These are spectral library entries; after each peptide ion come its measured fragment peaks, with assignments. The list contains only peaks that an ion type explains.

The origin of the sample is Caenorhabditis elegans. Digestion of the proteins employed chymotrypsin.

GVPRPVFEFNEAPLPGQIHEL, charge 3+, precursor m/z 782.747
793.421,100 y7
1003.559,56 y9
882.485,51 b8
1272.638,35 b11
398.203,34 y3
662.326,29 int(PGQIHE)
1029.552,28 b9
283.140,25 int(PGQ)
1343.676,24 b12
1244.638,21 a11
533.283,21 int(PGQIH)
183.149,21 int(PL-CO)
726.394,20 int(PRPVFE)
1315.682,20 a12
1143.595,17 b10
396.224,15 int(LPGQ)
606.367,12 b6
244.093,11 int(NE)
267.109,10 int(HE)
1001.557,10 a9
262.119,9 int(FN)
753.441,9 b7
906.505,9 y8
511.288,8 y4
854.488,8 a8
211.144,8 int(PL)
696.369,7 y6
254.161,7 int(PR)
226.082,7 int(NE-H2O)
1074.595,7 y10
775.411,7 y7-H2O
597.352,6 int(PRPVF)
493.278,6 y4-H2O
Conf.: 99%

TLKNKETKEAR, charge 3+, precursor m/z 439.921
187.144,100 a2
975.523,57 y8
604.342,53 y5
1103.619,45 y9
733.386,38 y6
375.199,36 y3
246.156,34 y2
861.480,30 y7
1086.598,24 y9-NH3
503.294,15 y4
243.146,15 y4-H2O(2+)
175.119,12 y1
715.369,9 y6-H2O
215.139,7 b2
302.674,7 y5(2+)
608.856,7 y10(2+)
479.752,6 y8-NH3(2+)
Conf.: 99%

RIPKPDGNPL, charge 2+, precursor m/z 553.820
229.155,100 y2
878.486,70 b8
861.459,52 b8-NH3
707.421,19 b6
850.491,18 a8
270.193,16 b2
495.341,14 b4
269.125,13 int(GNP)
975.537,10 b9
958.513,9 b9-NH3
384.152,8 int(PDGN)
764.443,8 b7
Conf.: 99%